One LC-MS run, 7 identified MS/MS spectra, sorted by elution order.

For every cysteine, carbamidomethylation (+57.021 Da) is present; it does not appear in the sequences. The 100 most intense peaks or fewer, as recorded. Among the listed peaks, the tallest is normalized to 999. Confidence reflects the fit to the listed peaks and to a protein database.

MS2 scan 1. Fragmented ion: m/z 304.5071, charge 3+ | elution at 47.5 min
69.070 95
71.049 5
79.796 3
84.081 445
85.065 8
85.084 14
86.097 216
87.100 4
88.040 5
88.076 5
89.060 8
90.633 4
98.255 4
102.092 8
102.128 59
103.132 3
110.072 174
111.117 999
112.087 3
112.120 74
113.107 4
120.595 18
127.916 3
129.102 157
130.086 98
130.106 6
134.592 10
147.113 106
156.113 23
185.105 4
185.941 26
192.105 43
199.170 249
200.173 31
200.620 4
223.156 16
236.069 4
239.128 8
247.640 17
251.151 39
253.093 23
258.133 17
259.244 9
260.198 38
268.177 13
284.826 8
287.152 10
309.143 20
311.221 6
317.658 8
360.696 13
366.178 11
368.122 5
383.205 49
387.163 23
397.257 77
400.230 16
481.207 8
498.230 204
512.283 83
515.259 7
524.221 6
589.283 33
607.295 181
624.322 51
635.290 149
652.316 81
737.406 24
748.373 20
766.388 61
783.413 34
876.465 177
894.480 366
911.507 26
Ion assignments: y1 = 147.113; y2 = 260.198; y3 = 397.257; y4 = 512.283; y6 = 783.413; b3 = 400.230; b3(2+) = 200.620; b4 = 515.259; b4(2+) = 258.133; b5 = 652.316; b6(2+) = 383.205; y1-H2O = 129.102; y1-NH3 = 130.086; y4-H2O(2+) = 247.640; y6-NH3 = 766.388; b2-NH3 = 268.177; b2-NH3(2+) = 134.592; b3-NH3(2+) = 192.105; b4-NH3 = 498.230; b5-NH3 = 635.290; b5-H2O(2+) = 317.658; b6-NH3 = 748.373; a5 = 624.322; precursor = 911.507; int DHL = 366.178; int DDH = 368.122; int RDD = 387.163; int DDHL = 481.207; int RDDH = 524.221; K-NH3 immonium = 84.081; L/I immonium = 86.097; D immonium = 88.040; H immonium = 110.072; R-NH3 immonium = 112.087; K-NH3 immonium M+1 = 85.084; L/I immonium M+1 = 87.100; y1-H2O M+1 = 130.106
Proposed peptides: {"KRDDHLK": "confident"}
Calculated monoisotopic mass: 910.4985 Da
Precursor error: +1.1 ppm
Measured neutral mass: 910.499 Da

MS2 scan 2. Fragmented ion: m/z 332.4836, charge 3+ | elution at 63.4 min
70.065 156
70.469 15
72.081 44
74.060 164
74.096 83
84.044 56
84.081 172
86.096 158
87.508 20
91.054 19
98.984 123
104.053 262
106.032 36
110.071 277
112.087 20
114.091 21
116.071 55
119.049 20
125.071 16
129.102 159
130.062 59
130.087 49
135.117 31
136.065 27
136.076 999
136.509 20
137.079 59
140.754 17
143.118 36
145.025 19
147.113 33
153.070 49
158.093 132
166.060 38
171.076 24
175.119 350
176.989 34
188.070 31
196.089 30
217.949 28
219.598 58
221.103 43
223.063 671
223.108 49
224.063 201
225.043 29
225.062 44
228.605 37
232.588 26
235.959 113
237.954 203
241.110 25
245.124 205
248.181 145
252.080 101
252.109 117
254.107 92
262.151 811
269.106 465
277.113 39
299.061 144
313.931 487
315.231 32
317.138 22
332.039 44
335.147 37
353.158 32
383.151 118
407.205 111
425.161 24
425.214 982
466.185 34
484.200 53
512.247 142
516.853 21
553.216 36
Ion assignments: y1 = 175.119; y2 = 262.151; y3 = 425.214; y4 = 512.247; b2 = 269.106; b3 = 383.151; b4 = 484.200; y1-NH3 = 158.093; y2-NH3 = 245.124; y3-H2O = 407.205; b4-H2O = 466.185; b5-H2O = 553.216; b5-H2O(2+) = 277.113; a2 = 241.110; int HN = 252.109; int HNT-H2O = 335.147; int HNT = 353.158; T immonium = 74.060; M immonium = 104.053; H immonium = 110.071; R-NH3 immonium = 112.087; Y immonium = 136.076; Y immonium M+1 = 137.079
Proposed peptides: {"MHNTSYSR": "confident"}
Calculated monoisotopic mass: 994.4291 Da
Precursor error: -0.1 ppm
Protein match: Large ribosomal subunit protein bL20 (rplT, P56045)
Location: 70-77
Species: Helicobacter pylori
Measured neutral mass: 994.429 Da

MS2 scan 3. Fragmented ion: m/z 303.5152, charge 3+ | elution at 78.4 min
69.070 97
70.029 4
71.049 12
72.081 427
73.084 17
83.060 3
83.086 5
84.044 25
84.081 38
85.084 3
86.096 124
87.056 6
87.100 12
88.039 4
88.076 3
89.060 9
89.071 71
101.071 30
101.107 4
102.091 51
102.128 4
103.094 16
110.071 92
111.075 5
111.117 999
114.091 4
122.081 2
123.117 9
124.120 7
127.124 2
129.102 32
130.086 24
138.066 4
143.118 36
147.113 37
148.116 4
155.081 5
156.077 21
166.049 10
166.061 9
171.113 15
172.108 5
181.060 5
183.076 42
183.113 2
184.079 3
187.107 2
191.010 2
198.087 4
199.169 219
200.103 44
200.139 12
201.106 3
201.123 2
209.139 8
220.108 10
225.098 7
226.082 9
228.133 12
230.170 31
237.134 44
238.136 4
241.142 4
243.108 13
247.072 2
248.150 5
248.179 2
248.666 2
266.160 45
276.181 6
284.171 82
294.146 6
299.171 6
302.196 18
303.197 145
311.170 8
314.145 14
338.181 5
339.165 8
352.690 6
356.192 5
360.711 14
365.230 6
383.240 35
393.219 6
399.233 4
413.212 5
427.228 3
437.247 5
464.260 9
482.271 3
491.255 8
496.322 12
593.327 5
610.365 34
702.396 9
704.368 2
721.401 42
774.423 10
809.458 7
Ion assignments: y1 = 147.113; y2 = 284.171; y3 = 383.240; y4 = 496.322; y4(2+) = 248.666; y5 = 610.365; y7 = 809.458; b2 = 171.113; b3 = 299.171; b4 = 413.212; y1-H2O = 129.102; y1-NH3 = 130.086; y2-H2O = 266.160; y3-H2O = 365.230; y6-NH3 = 721.401; a2 = 143.118; int AQN = 314.145; int QNI = 356.192; int AQNI = 427.228; int NIVH = 464.260; V immonium = 72.081; Q-NH3 immonium = 84.044; K-NH3 immonium = 84.081; L/I immonium = 86.096; N immonium = 87.056; Q immonium = 101.071; K immonium = 101.107; H immonium = 110.071; V immonium M+1 = 73.084; K-NH3 immonium M+1 = 85.084; L/I immonium M+1 = 87.100; H immonium M+1 = 111.075; y1 M+1 = 148.116
Proposed peptides: {"VAQNIVHK": "confident"}
Calculated monoisotopic mass: 907.5240 Da
Precursor error: -0.2 ppm
Measured neutral mass: 907.524 Da

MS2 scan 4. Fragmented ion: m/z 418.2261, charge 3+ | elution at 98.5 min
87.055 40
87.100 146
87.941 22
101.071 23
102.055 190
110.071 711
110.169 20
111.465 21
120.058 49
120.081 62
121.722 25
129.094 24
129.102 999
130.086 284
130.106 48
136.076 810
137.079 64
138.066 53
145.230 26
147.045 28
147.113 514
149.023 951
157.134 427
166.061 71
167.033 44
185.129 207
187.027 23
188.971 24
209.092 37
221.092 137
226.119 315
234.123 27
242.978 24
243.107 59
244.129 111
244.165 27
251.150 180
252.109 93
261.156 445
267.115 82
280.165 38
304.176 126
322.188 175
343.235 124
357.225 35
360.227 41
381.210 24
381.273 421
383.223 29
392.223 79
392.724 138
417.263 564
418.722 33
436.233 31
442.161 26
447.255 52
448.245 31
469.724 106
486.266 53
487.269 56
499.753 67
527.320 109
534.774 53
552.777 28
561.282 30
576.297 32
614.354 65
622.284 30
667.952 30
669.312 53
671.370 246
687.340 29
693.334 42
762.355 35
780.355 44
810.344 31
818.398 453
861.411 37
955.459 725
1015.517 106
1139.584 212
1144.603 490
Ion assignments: y1 = 147.113; y2 = 261.156; y3 = 360.227; y4 = 447.255; y5 = 576.297; y7 = 818.398; y8 = 955.459; y9(2+) = 534.774; y10 = 1139.584; b2 = 185.129; y1-H2O = 129.102; y1-NH3 = 130.086; y2-NH3 = 244.129; y6-NH3 = 687.340; y8-NH3(2+) = 469.724; y10-H2O(2+) = 561.282; a2 = 157.134; int ALH = 322.188; int ALHN = 436.233; N immonium = 87.055; Q immonium = 101.071; E immonium = 102.055; H immonium = 110.071; y1-H2O M+1 = 130.106
Proposed peptides: {"IALHNQESVNK": "confident"}
Calculated monoisotopic mass: 1251.6571 Da
Precursor error: -0.5 ppm
Measured neutral mass: 1251.656 Da

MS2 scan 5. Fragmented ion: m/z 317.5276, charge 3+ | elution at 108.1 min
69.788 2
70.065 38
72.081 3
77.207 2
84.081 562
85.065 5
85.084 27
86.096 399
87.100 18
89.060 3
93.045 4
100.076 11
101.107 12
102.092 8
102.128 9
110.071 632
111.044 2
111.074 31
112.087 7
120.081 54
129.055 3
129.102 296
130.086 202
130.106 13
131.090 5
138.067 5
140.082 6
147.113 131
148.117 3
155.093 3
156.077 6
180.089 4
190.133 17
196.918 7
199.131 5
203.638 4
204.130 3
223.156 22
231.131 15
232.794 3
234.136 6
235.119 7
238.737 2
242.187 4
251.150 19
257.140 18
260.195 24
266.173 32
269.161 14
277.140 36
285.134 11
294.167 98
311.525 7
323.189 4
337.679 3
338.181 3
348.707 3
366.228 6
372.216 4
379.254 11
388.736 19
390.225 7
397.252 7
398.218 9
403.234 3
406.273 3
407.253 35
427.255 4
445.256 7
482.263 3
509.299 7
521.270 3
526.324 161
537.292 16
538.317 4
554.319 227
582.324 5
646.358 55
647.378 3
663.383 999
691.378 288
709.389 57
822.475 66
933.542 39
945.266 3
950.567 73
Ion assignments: y1 = 147.113; y2 = 260.195; y3 = 397.252; y3(2+) = 199.131; b2 = 294.167; b3 = 407.253; b3(2+) = 204.130; b4 = 554.319; b5 = 691.378; y1-H2O = 129.102; y1-NH3 = 130.086; y2-H2O = 242.187; b2-NH3 = 277.140; b3-NH3 = 390.225; b4-NH3 = 537.292; b5-NH3(2+) = 337.679; a2 = 266.173; a3 = 379.254; a4 = 526.324; a5 = 663.383; precursor-H2O(3+) = 311.525; precursor = 950.567; int HL-CO = 223.156; int HL = 251.150; int FH-CO = 257.140; int FH = 285.134; int LFH = 398.218; K-NH3 immonium = 84.081; L/I immonium = 86.096; K immonium = 101.107; H immonium = 110.071; R-NH3 immonium = 112.087; F immonium = 120.081; K-NH3 immonium M+1 = 85.084; L/I immonium M+1 = 87.100; H immonium M+1 = 111.074; y1-H2O M+1 = 130.106; y1-NH3 M+1 = 131.090; y1 M+1 = 148.117
Proposed peptides: {"HRLFHLK": "confident"}
Calculated monoisotopic mass: 949.5610 Da
Precursor error: -0.0 ppm
Measured neutral mass: 949.561 Da

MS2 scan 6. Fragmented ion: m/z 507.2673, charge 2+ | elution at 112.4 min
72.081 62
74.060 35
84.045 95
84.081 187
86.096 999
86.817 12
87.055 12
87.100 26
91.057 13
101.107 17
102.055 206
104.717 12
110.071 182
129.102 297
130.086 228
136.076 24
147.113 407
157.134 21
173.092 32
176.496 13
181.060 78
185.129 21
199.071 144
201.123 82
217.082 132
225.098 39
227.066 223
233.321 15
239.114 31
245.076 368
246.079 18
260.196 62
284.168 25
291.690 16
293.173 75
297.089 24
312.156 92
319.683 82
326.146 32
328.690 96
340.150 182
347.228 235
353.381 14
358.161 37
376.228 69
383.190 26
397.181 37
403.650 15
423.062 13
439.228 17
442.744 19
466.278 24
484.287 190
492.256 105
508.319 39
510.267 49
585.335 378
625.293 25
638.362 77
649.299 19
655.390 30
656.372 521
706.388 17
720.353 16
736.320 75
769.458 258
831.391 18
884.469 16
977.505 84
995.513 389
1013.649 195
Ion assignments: y1 = 147.113; y2 = 260.196; y3 = 347.228; y4 = 484.287; y5 = 585.335; y5(2+) = 293.173; y6 = 656.372; y6(2+) = 328.690; y7 = 769.458; y8(2+) = 442.744; b2 = 245.076; b3 = 358.161; y1-H2O = 129.102; y1-NH3 = 130.086; y4-H2O = 466.278; y5-H2O(2+) = 284.168; y6-H2O = 638.362; y6-H2O(2+) = 319.683; y7-H2O(2+) = 376.228; b2-H2O = 227.066; b3-H2O = 340.150; b6-H2O = 649.299; b7-H2O = 736.320; a1 = 102.055; a2 = 217.082; int LA-CO = 157.134; int AT = 173.092; int LA = 185.129; int SL = 201.123; int HS = 225.098; int TH = 239.114; int THS = 326.146; int ATHS = 397.181; int THSL = 439.228; T immonium = 74.060; E-H2O immonium = 84.045; K-NH3 immonium = 84.081; L/I immonium = 86.096; K immonium = 101.107; H immonium = 110.071; L/I immonium M+1 = 87.100; b2 M+1 = 246.079
Proposed peptides: {"EDLATHSLK": "confident"}
Calculated monoisotopic mass: 1012.5189 Da
Precursor error: +1.1 ppm
Protein match: tRNA-specific 2-thiouridylase MnmA (mnmA, O25893)
Location: 265-273
Species: Helicobacter pylori
Measured neutral mass: 1012.520 Da

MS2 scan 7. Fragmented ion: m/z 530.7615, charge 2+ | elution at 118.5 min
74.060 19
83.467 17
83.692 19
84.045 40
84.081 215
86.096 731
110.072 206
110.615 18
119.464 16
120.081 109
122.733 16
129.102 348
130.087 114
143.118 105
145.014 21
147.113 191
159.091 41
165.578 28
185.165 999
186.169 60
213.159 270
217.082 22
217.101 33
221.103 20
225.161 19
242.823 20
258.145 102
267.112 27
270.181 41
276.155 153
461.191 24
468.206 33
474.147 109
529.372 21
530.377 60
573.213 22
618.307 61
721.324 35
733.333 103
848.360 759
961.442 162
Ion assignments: y1 = 147.113; y2 = 276.155; y5 = 618.307; y6 = 733.333; y7 = 848.360; y8 = 961.442; b2 = 213.159; y1-H2O = 129.102; y1-NH3 = 130.087; y2-H2O = 258.145; a2 = 185.165; int DDEN = 474.147; E-H2O immonium = 84.045; K-NH3 immonium = 84.081; L/I immonium = 86.096; a2 M+1 = 186.169
Proposed peptides: {"VLDDENVEK": "confident"}
Calculated monoisotopic mass: 1059.5084 Da
Precursor error: +0.0 ppm
Protein match: MCE family protein (F7218_03135, A0A7K1P076)
Location: 164-172
Species: Helicobacter pylori
Measured neutral mass: 1059.508 Da

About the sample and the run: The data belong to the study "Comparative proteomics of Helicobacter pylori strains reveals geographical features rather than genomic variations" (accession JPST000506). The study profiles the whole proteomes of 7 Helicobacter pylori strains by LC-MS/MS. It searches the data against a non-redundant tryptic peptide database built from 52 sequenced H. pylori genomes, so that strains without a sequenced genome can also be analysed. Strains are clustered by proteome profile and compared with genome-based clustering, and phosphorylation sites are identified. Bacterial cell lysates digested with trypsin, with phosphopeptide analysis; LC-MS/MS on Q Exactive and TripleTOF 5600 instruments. Sample details: organism: Helicobacter pylori. Peptides were produced with trypsin as the protease.